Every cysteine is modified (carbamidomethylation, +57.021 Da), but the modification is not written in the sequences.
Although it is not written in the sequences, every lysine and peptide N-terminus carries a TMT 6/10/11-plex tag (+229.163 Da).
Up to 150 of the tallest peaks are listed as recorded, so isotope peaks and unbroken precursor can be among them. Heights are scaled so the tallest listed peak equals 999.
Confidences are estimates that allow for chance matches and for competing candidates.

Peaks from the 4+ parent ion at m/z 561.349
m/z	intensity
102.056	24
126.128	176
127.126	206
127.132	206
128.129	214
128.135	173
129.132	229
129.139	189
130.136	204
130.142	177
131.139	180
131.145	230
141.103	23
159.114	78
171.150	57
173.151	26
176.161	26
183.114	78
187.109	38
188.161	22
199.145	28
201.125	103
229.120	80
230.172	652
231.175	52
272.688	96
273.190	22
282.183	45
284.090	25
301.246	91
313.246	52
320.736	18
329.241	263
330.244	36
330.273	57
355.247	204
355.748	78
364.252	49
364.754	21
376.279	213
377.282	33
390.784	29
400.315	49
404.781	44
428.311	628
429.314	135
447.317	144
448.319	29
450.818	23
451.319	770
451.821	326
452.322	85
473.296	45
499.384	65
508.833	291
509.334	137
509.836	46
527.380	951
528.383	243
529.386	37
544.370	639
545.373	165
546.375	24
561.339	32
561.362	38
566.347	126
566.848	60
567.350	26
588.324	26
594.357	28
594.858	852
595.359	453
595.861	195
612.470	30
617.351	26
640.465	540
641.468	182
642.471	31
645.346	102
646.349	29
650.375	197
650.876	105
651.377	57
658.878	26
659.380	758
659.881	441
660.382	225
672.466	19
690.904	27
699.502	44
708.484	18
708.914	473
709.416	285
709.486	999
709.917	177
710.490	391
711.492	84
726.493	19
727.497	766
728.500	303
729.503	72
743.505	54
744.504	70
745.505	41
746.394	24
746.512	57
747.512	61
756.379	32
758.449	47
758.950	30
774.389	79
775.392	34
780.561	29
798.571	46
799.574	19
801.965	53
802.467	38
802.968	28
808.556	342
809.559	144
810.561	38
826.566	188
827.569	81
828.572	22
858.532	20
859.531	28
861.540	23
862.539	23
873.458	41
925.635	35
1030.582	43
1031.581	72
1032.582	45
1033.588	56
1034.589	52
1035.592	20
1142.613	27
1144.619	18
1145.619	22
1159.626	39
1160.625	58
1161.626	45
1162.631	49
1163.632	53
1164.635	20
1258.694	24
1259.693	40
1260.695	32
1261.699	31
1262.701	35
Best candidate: VVVLSVVEGDDKPAK (confidence 99%)
Elemental formula: C93[13C]12H179N20[15N]3O29; Monoisotopic mass: 2241.3553 Da; Share of listed intensity explained: 88%; Bond coverage: 14 of 14; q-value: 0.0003; Taxon: Desulfitobacterium hafniense; Observed mass: 2241.367 Da; Stretches of unproven order: none
Peak annotations:
376.279	y1
447.317	y2
544.370	y3
272.688	y3++
451.319	y4++
508.833	y5++
566.347	y6++
594.858	y7++
659.380	y8++
708.914	y9++
758.449	y10++
801.965	y11++
329.241	b1
428.311	b2
527.380	b3
640.465	b4
727.497	b5
826.566	b6
925.635	b7
650.375	y8-H2O++
709.486	b5-H2O
808.556	b6-H2O
301.246	a1
400.315	a2
499.384	a3
612.470	a4
699.502	a5
798.571	a6
159.114	int(SV-CO)
171.150	int(VV-CO)
183.114	int(LS-H2O)
187.109	int(SV)
199.145	int(VV)
201.125	int(LS)
229.120	int(VE)
473.296	int(DK)
588.324	int(DDK)
645.346	int(GDDK)
102.056	imm(E)
230.172	tag ion
126.128	tag reporter
127.126	tag reporter
127.132	tag reporter
128.129	tag reporter
128.135	tag reporter
129.132	tag reporter
129.139	tag reporter
130.136	tag reporter
130.142	tag reporter
131.139	tag reporter
131.145	tag reporter
231.175	tag ion M+1
273.190	y3++ M+1
330.244	b1 M+1
377.282	y1 M+1
429.314	b2 M+1
448.319	y2 M+1
451.821	y4++ M+1
452.322	y4++ M+2
509.334	y5++ M+1
509.836	y5++ M+2
528.383	b3 M+1
529.386	b3 M+2
545.373	y3 M+1
546.375	y3 M+2
566.848	y6++ M+1
567.350	y6++ M+2
595.359	y7++ M+1
595.861	y7++ M+2
641.468	b4 M+1
642.471	b4 M+2
646.349	int(GDDK) M+1
650.876	y8-H2O++ M+1
651.377	y8-H2O++ M+2
659.881	y8++ M+1
660.382	y8++ M+2
709.416	y9++ M+1
709.917	y9++ M+2
710.490	b5-H2O M+1
711.492	b5-H2O M+2
728.500	b5 M+1
729.503	b5 M+2
758.950	y10++ M+1
799.574	a6 M+1
802.467	y11++ M+1
802.968	y11++ M+2
809.559	b6-H2O M+1
810.561	b6-H2O M+2
827.569	b6 M+1
828.572	b6 M+2

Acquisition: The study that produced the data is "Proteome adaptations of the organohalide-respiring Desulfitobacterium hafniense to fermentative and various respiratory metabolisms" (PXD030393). Taxon: Desulfitobacterium hafniense DCB-2. Sample details: strain: DCB-2; material: cells; extract: OFF-Gel peptide fraction; fraction: 03. Cleavage enzyme: trypsin. Setup: Orbitrap Fusion Lumos, HCD.